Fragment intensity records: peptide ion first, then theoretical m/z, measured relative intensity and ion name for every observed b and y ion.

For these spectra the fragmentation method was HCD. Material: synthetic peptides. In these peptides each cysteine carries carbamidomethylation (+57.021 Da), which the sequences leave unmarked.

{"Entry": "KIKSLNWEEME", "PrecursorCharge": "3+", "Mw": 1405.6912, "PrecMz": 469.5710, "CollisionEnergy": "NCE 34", "msms": [[148.06, 100, "y1"], [242.19, 6, "b2"], [279.10, 9, "y2"], [370.28, 3, "b3"], [435.76, 3, "b7^2+"], [500.28, 8, "b8^2+"], [564.81, 8, "b9^2+"], [570.40, 3, "b5"], [684.44, 5, "b6"], [999.56, 3, "b8"], [1128.60, 4, "b9"]]}

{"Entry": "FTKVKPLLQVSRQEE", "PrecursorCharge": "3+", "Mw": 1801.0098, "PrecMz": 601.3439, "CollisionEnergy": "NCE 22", "msms": [[148.06, 38, "y1"], [249.12, 58, "b2"], [277.10, 5, "y2"], [351.22, 2, "b6^2+"], [374.19, 11, "y6^2+"], [377.22, 10, "b3"], [405.16, 4, "y3"], [407.76, 11, "b7^2+"], [438.21, 13, "y7^2+"], [464.30, 52, "b8^2+"], [476.29, 15, "b4"], [494.76, 12, "y8^2+"], [528.33, 68, "b9^2+"], [561.26, 11, "y4"], [577.87, 63, "b10^2+"], [599.82, 23, "y10^2+"], [604.38, 6, "b5"], [621.38, 8, "b11^2+"], [648.29, 82, "y5"], [663.87, 30, "y11^2+"], [699.43, 8, "b12^2+"], [713.41, 61, "y12^2+"], [747.36, 68, "y6"], [763.46, 7, "b13^2+"], [777.45, 100, "y13^2+"], [814.52, 4, "b7"], [827.99, 33, "b14^2+"], [875.42, 38, "y7"], [927.60, 11, "b8"], [988.51, 7, "y8"], [1198.64, 5, "y10"]]}

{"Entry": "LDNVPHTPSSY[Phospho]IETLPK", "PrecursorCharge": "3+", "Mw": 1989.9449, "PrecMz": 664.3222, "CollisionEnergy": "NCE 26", "msms": [[147.11, 2, "y1"], [229.12, 27, "b2"], [244.17, 22, "y2"], [343.16, 23, "b3"], [357.25, 2, "y3"], [389.20, 1, "b7^2+"], [442.23, 9, "b4"], [458.30, 4, "y4"], [515.75, 3, "y8^2+"], [587.34, 4, "y5"], [607.79, 10, "y10^2+"], [646.27, 2, "b11^2+"], [658.31, 10, "y11^2+"], [676.34, 2, "b6"], [700.42, 3, "y6"], [726.84, 5, "y12^2+"], [775.37, 100, "y13^2+"], [777.39, 3, "b7"], [824.90, 11, "y14^2+"], [874.40, 2, "b15^2+"], [881.92, 44, "y15^2+"], [922.93, 2, "b16^2+"], [939.44, 41, "y16^2+"], [943.45, 3, "y7"], [1030.49, 2, "y8"], [1117.52, 2, "y9"], [1214.57, 13, "y10"], [1315.62, 4, "y11"]]}

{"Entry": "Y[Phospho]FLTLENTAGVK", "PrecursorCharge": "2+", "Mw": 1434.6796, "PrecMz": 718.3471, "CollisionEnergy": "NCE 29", "msms": [[147.11, 6, "y1"], [246.18, 2, "y2"], [303.20, 8, "y3"], [374.24, 6, "y4"], [391.11, 65, "b2"], [416.23, 1, "y8^2+"], [466.76, 2, "y9^2+"], [475.29, 5, "y5"], [504.19, 12, "b3"], [523.30, 3, "y10^2+"], [589.33, 16, "y6"], [605.24, 14, "b4"], [718.37, 64, "y7"], [831.46, 58, "y8"], [932.50, 100, "y9"], [1045.59, 46, "y10"]]}

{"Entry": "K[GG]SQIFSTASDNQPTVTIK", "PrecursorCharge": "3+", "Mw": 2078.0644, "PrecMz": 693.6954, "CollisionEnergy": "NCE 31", "msms": [[147.11, 14, "y1"], [260.20, 6, "y2"], [329.71, 8, "y6^2+"], [330.18, 5, "b2"], [359.70, 5, "b5^2+"], [361.24, 23, "y3"], [403.21, 2, "b6^2+"], [458.24, 12, "b3"], [460.31, 6, "y4"], [551.79, 1, "y10^2+"], [561.36, 5, "y5"], [571.32, 37, "b4"], [587.31, 1, "y11^2+"], [647.31, 3, "b11^2+"], [658.41, 100, "y6"], [711.34, 6, "b12^2+"], [718.39, 26, "b5"], [786.47, 6, "y7"], [805.42, 11, "b6"], [810.39, 1, "b14^2+"], [900.51, 16, "y8"], [906.47, 9, "b7"], [977.51, 8, "b8"], [1015.54, 13, "y9"], [1064.54, 2, "b9"], [1102.57, 24, "y10"], [1173.61, 6, "y11"], [1179.56, 3, "b10"], [1274.66, 2, "y12"], [1293.61, 2, "b11"], [1421.67, 1, "b12"]]}

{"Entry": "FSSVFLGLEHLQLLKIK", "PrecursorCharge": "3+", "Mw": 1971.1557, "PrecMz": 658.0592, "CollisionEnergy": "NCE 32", "msms": [[147.11, 9, "y1"], [235.11, 28, "b2"], [260.20, 17, "y2"], [322.14, 5, "b3"], [388.29, 15, "y3"], [421.21, 8, "b4"], [496.83, 10, "y8^2+"], [501.38, 9, "y4"], [561.36, 5, "y9^2+"], [614.46, 5, "y5"], [617.90, 8, "y10^2+"], [646.41, 78, "y11^2+"], [702.95, 63, "y12^2+"], [742.52, 12, "y6"], [776.48, 100, "y13^2+"], [826.02, 20, "y14^2+"], [855.60, 16, "y7"], [869.53, 64, "y15^2+"], [913.05, 38, "y16^2+"], [992.66, 20, "y8"], [1121.70, 14, "y9"], [1234.79, 4, "y10"], [1291.81, 25, "y11"], [1404.89, 7, "y12"], [1551.96, 4, "y13"]]}

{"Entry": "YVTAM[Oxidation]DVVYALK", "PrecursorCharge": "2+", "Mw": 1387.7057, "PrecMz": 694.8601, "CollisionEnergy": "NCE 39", "msms": [[147.11, 47, "y1"], [260.20, 46, "y2"], [263.14, 94, "b2"], [331.23, 51, "y3"], [364.19, 16, "b3"], [435.22, 3, "b4"], [477.75, 4, "y8^2+"], [494.30, 100, "y4"], [513.27, 2, "y9^2+"], [582.26, 2, "b5"], [593.37, 56, "y5"], [692.43, 30, "y6"], [697.29, 6, "b6"], [796.35, 6, "b7"], [807.46, 45, "y7"], [954.50, 20, "y8"], [1025.53, 9, "y9"], [1126.58, 14, "y10"]]}

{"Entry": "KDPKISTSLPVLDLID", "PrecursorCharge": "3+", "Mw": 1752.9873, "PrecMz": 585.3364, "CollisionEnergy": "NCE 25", "msms": [[134.04, 4, "y1"], [244.13, 5, "b2"], [247.13, 15, "y2"], [485.78, 2, "b9^2+"], [534.31, 2, "b10^2+"], [583.84, 16, "b11^2+"], [640.38, 7, "b12^2+"], [697.90, 100, "b13^2+"], [754.44, 59, "b14^2+"], [755.94, 3, "y14^2+"], [810.98, 2, "b15^2+"], [970.56, 3, "b9"]]}

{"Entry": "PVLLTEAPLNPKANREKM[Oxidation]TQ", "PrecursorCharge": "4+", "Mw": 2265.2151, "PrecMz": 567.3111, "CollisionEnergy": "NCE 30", "msms": [[147.08, 38, "y1"], [197.13, 92, "b2"], [248.12, 4, "y2"], [310.21, 59, "b3"], [395.16, 2, "y3"], [406.88, 8, "y10^3+"], [423.30, 14, "b4"], [444.89, 4, "y11^3+"], [497.24, 3, "y8^2+"], [514.94, 44, "y13^3+"], [523.25, 1, "y4"], [524.34, 6, "b5"], [538.62, 24, "y14^3+"], [561.29, 7, "y9^2+"], [581.63, 4, "y15^3+"], [609.82, 41, "y10^2+"], [615.32, 23, "y16^3+"], [653.01, 10, "y17^3+"], [653.39, 18, "b6"], [666.84, 28, "y11^2+"], [690.71, 7, "y18^3+"], [707.39, 5, "b19^3+"], [723.38, 14, "y12^2+"], [724.42, 18, "b7"], [771.91, 100, "y13^2+"], [807.43, 53, "y14^2+"], [871.95, 35, "y15^2+"], [922.47, 57, "y16^2+"], [979.01, 9, "y17^2+"], [993.48, 3, "y8"], [1218.63, 5, "y10"]]}

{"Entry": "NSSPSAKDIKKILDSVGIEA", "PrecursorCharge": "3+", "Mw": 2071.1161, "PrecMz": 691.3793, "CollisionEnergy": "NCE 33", "msms": [[202.08, 49, "b2"], [219.10, 26, "y2"], [289.11, 13, "b3"], [332.18, 4, "y3"], [389.20, 3, "y4"], [578.82, 1, "b11^2+"], [635.36, 4, "b12^2+"], [691.90, 7, "b13^2+"], [749.42, 4, "b14^2+"], [787.36, 10, "b8"], [792.93, 7, "b15^2+"], [842.47, 16, "b16^2+"], [870.98, 100, "b17^2+"], [892.51, 9, "y17^2+"], [900.44, 6, "b9"], [927.52, 41, "b18^2+"], [936.03, 6, "y18^2+"], [979.54, 1, "y19^2+"], [992.04, 3, "b19^2+"], [1028.54, 3, "b10"], [1269.72, 1, "b12"]]}

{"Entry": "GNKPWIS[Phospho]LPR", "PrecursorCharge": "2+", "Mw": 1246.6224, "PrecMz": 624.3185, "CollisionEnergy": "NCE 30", "msms": [[172.07, 9, "b2"], [175.12, 21, "y1"], [272.17, 53, "y2"], [300.17, 19, "b3"], [385.26, 19, "y3"], [397.22, 13, "b4"], [474.74, 15, "y7^2+"], [538.79, 25, "y8^2+"], [552.25, 9, "y4"], [583.30, 8, "b5"], [696.38, 13, "b6"], [948.47, 100, "y7"]]}

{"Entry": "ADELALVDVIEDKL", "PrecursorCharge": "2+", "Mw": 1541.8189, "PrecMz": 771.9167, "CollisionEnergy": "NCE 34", "msms": [[132.10, 3, "y1"], [187.07, 81, "b2"], [260.20, 30, "y2"], [316.11, 100, "b3"], [375.22, 29, "y3"], [429.20, 42, "b4"], [500.24, 34, "b5"], [504.27, 32, "y4"], [613.32, 14, "b6"], [617.35, 30, "y5"], [712.39, 3, "b7"], [716.42, 20, "y6"], [827.41, 5, "b8"], [831.45, 39, "y7"], [930.51, 48, "y8"], [1043.60, 46, "y9"], [1114.64, 43, "y10"], [1227.72, 12, "y11"]]}

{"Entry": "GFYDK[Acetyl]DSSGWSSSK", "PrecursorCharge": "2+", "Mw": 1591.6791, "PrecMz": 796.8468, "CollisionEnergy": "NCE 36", "msms": [[147.11, 20, "y1"], [205.10, 32, "b2"], [234.14, 38, "y2"], [321.18, 49, "y3"], [368.16, 6, "b3"], [408.21, 100, "y4"], [483.19, 5, "b4"], [500.21, 1, "b9^2+"], [555.76, 3, "y10^2+"], [594.29, 29, "y5"], [651.31, 44, "y6"], [653.29, 1, "b5"], [738.34, 36, "y7"], [825.37, 71, "y8"], [940.40, 72, "y9"], [1110.51, 30, "y10"], [1225.53, 32, "y11"], [1388.60, 7, "y12"]]}

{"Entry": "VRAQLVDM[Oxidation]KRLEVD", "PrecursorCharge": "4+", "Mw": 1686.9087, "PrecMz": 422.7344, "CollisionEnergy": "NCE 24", "msms": [[134.04, 40, "y1"], [228.14, 16, "b4^2+"], [233.11, 7, "y2"], [256.18, 13, "b2"], [284.68, 7, "b5^2+"], [327.21, 9, "b3"], [334.22, 3, "b6^2+"], [374.19, 1, "y9^3+"], [391.73, 1, "b7^2+"], [411.89, 2, "y10^3+"], [453.74, 23, "y7^2+"], [455.27, 83, "b4"], [485.94, 17, "b12^3+"], [511.25, 76, "y8^2+"], [518.96, 15, "b13^3+"], [529.29, 12, "b9^2+"], [530.29, 33, "y13^3+"], [560.79, 100, "y9^2+"], [568.36, 38, "b5"], [617.33, 44, "y10^2+"], [631.34, 3, "y5"], [667.42, 2, "b6"], [716.88, 2, "y12^2+"], [728.41, 8, "b12^2+"], [759.44, 2, "y6"], [782.45, 3, "b7"], [1021.50, 2, "y8"]]}